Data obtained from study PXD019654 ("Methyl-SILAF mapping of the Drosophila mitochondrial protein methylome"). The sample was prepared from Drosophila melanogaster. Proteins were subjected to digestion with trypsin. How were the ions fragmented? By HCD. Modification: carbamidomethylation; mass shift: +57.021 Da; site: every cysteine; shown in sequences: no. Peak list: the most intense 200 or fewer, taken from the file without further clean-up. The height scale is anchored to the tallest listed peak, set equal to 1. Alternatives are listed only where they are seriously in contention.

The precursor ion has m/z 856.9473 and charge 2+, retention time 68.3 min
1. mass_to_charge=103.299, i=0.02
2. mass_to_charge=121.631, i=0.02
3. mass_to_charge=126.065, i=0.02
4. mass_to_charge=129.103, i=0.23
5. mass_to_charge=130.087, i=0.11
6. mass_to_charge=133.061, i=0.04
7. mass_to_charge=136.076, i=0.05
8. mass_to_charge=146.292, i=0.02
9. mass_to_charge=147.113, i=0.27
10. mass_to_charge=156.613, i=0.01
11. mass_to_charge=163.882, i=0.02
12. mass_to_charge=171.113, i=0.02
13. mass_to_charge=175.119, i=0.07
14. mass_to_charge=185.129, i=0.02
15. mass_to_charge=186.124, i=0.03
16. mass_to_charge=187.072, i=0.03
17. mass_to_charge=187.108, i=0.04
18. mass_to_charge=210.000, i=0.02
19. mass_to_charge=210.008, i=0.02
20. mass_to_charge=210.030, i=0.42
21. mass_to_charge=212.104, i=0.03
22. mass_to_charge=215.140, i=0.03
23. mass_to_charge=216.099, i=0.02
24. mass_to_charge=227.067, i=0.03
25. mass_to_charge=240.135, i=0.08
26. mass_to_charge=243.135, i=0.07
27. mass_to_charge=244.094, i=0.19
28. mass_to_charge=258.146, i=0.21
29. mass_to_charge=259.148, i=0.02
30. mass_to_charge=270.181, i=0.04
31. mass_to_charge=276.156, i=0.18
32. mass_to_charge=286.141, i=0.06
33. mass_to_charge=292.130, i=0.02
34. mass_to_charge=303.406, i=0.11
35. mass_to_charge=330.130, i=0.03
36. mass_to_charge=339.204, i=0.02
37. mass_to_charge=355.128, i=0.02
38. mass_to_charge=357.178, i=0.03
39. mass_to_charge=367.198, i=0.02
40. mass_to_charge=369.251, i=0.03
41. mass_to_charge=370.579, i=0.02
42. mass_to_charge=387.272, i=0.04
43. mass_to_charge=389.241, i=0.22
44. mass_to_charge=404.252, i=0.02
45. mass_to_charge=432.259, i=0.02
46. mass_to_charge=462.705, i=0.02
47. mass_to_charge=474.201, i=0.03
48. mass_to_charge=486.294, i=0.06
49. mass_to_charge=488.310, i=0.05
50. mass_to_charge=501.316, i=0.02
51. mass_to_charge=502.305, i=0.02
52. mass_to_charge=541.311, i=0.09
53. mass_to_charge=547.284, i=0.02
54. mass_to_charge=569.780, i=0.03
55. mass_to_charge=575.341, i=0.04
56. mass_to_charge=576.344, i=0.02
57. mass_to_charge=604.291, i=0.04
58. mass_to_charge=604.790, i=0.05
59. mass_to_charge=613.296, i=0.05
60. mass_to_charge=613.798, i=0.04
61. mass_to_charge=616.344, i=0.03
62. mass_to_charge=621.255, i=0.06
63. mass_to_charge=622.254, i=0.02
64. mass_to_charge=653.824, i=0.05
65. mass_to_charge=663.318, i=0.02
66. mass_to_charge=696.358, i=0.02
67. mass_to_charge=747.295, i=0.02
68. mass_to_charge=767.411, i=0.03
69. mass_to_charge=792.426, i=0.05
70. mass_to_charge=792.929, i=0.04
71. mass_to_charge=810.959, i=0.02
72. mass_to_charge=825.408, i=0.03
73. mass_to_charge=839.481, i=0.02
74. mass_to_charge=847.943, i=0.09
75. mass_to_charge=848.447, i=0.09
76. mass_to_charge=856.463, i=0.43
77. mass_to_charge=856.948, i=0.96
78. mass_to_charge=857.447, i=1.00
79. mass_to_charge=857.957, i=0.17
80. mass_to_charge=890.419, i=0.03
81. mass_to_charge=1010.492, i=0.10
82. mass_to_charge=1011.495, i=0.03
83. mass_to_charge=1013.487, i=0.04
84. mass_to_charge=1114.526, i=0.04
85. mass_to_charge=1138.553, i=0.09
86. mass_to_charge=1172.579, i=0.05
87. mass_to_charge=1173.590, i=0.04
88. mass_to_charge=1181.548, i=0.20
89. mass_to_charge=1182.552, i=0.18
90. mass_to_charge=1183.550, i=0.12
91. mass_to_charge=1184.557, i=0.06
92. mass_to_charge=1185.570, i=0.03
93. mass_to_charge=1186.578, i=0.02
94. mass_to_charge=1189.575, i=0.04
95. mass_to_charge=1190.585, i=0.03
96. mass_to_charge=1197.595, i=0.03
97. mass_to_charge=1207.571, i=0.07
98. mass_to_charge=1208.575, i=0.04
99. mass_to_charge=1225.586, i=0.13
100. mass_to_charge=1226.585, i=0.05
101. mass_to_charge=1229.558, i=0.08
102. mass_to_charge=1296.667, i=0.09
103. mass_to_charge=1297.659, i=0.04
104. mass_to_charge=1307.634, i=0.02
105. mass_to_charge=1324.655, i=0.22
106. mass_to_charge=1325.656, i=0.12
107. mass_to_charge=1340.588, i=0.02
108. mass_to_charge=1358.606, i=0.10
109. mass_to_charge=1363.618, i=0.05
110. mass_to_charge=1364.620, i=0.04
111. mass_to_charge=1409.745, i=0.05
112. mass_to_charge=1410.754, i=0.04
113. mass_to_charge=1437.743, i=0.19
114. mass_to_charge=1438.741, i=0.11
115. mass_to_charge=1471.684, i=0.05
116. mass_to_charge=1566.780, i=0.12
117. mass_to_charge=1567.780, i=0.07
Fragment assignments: {"147.113": "y1 +K", "276.156": "y2 +E", "389.241": "y3 +L", "488.310": "y4 +V", "575.341": "y5 +S", "1172.579": "y10", "792.426": "y14++", "187.072": "b2 +EG", "286.141": "b3 +V", "541.311": "b5 +VR", "767.411": "b7 +PE", "1010.492": "b9 +NE", "1138.553": "b10 +Q", "569.780": "b10++", "1225.586": "b11 +S", "613.296": "b11++", "1324.655": "b12 +V", "1437.743": "b13 +L", "1566.780": "b14 +E", "129.103": "y1-H2O", "130.087": "y1-NH3", "1409.745": "y12-H2O", "367.198": "b4-H2O", "1207.571": "b11-H2O", "604.291": "b11-H2O++", "1307.634": "b12-NH3", "653.824": "b12-H2O++", "258.146": "a3", "1197.595": "a11", "1296.667": "a12", "847.943": "prec-H2O++", "856.948": "prec++", "187.108": "int SV", "215.140": "int LE-CO", "216.099": "int QS", "243.135": "int LE", "259.148": "a3 13C", "576.344": "y5 13C", "604.790": "b11-H2O++ 13C", "613.798": "b11++ 13C", "792.929": "y14++ 13C", "848.447": "prec-H2O++ 13C", "857.447": "prec++ 13C", "1011.495": "b9 13C", "1173.590": "y10 13C", "1208.575": "b11-H2O 13C", "1226.585": "b11 13C", "1325.656": "b12 13C", "1410.754": "y12-H2O 13C", "1438.741": "b13 13C", "1567.780": "b14 13C"}
Hits:
* EGVVRPENEQSVLEK: almost certain
PTMs: none
Calculated mass: 1711.8741 Da
Bonds covered: 11 of 14
Observed mass: 1711.880 Da
Stretches of unproven order: V4-R5, P6-E7, N8-E9
Probably mixed in: DQIEDTTSEYEKEK (2+), giving b2 244.094, b3 357.178, y3 404.252, y5 696.358, y8 1013.487, y9 1114.526, y10 1229.558, y11 1358.606, y12 1471.684